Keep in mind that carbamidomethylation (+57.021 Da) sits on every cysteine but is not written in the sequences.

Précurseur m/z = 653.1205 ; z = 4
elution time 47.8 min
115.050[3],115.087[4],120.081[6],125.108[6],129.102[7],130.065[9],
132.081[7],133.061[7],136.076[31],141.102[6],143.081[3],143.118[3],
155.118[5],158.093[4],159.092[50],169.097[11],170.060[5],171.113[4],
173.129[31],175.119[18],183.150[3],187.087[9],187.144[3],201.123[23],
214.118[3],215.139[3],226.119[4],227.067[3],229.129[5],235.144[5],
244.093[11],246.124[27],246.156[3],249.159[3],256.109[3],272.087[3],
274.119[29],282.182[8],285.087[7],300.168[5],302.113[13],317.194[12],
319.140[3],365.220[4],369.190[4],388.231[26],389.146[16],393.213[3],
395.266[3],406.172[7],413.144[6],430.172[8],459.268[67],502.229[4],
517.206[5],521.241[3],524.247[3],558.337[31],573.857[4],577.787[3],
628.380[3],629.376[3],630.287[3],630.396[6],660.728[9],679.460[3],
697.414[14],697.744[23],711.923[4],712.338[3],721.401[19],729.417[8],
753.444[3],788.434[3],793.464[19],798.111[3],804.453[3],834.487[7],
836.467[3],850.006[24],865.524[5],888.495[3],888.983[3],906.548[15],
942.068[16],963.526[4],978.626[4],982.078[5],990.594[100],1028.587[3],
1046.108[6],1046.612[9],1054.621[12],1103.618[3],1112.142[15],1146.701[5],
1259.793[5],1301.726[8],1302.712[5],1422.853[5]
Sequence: LSWDQPALLKRPQLELYVAAAAR, probability 99%
Chemical formula: C120H193N33O32
Calculated mass: 2608.4489 Da
Error: +1.5 ppm
Share of listed intensity explained: 77%
Precursor neutral mass: 2608.453 Da
Fragment ions: y1 at 175.12, y2 at 246.16, y3 at 317.19, y4 at 388.23, y5 at 459.27, y6 at 558.34, y7 at 721.40, y8 at 834.49, y9 at 963.53, y12 at 1301.73, y13^2 at 729.42, y14^2 at 793.46, y15^2 at 850.01, y16^2 at 906.55, y17^2 at 942.07, y17^3 at 628.38, y18^2 at 990.59, y18^3 at 660.73, y19^2 at 1054.62, y20^2 at 1112.14, b2 at 201.12, b4 at 502.23, b5 at 630.29, b15^2 at 888.50, y1-NH3 at 158.09, y2-NH3 at 229.13, y3-NH3 at 300.17, y18-NH3^2 at 982.08, y19-NH3^2 at 1046.11, y20-NH3^2 at 1103.62, b3-H2O at 369.19, a2 at 173.13, int(AA-CO) at 115.09, int(PA-CO) at 141.10, int(AA) at 143.08, int(VA-CO) at 143.12, int(PA) at 169.10, int(VA) at 171.11, int(AAA) at 214.12, int(QP) at 226.12, int(DQ) at 244.09, int(SW-CO) at 246.12, int(SW-H2O) at 256.11, int(SW) at 274.12, int(PAL) at 282.18, int(WD) at 302.11, int(SWD) at 389.15, int(PALL) at 395.27, int(WDQ) at 430.17, int(SWDQ) at 517.21, int(PALLKR) at 679.46, Y immonium at 136.08, W immonium at 159.09, y19-NH3^2 13C at 1046.61

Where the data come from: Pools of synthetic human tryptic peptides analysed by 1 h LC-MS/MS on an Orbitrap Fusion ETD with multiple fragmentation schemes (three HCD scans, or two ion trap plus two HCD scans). The sample: run type: standard. How were the ions fragmented? By HCD. No biological sample was used; the peptides were synthesised.